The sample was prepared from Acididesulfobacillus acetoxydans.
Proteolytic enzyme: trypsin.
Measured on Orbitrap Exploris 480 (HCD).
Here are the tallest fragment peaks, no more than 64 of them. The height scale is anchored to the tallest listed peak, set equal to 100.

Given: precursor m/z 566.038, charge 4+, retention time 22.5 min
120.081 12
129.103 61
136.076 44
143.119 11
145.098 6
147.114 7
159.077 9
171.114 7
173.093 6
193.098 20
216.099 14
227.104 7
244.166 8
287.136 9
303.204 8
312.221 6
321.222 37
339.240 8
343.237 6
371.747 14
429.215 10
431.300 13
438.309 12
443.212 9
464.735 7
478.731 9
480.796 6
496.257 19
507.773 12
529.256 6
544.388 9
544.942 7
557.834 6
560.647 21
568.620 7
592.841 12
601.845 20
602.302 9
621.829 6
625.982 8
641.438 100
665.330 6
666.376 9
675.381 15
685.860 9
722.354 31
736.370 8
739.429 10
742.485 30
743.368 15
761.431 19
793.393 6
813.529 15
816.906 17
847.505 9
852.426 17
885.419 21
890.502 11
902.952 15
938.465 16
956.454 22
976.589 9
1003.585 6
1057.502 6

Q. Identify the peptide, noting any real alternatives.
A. TGGAVATAFDQIDKAPEERER (prob. 0.99)

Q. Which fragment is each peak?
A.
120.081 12 immonium F
129.103 61 ?
136.076 44 ?
143.119 11 ?
145.098 6 ?
147.114 7 ?
159.077 9 b2
171.114 7 ?
173.093 6 ?
193.098 20 ?
216.099 14 b3
227.104 7 ?
244.166 8 ?
287.136 9 b4
303.204 8 ?
312.221 6 ?
321.222 37 ?
339.240 8 ?
343.237 6 ?
371.747 14 ?
429.215 10 ?
431.300 13 ?
438.309 12 ?
443.212 9 ?
464.735 7 ?
478.731 9 ?
480.796 6 ?
496.257 19 ?
507.773 12 y8++
529.256 6 ?
544.388 9 ?
544.942 7 y13+++
557.834 6 ?
560.647 21 ?
568.620 7 y14+++
592.841 12 ?
601.845 20 ?
602.302 9 y15+++
621.829 6 y10++
625.982 8 y16+++
641.438 100 ?
665.330 6 ?
666.376 9 ?
675.381 15 ?
685.860 9 y11++
722.354 31 ?
736.370 8 ?
739.429 10 ?
742.485 30 ?
743.368 15 y12++
761.431 19 ?
793.393 6 ?
813.529 15 ?
816.906 17 y13++
847.505 9 ?
852.426 17 y14++
885.419 21 ?
890.502 11 ?
902.952 15 y15++
938.465 16 y16++
956.454 22 ?
976.589 9 ?
1003.585 6 ?
1057.502 6 ?
Probably mixed in: GYKFPEYATPIKVGK (3+, m/z 566.65): y1 147.114, y3 303.204, y4 431.300, b4 496.257, y5 544.388, y6 641.438, b6 722.354, y7 742.485, y8 813.529, b7 885.419, b8 956.454, y9 976.589, b9 1057.502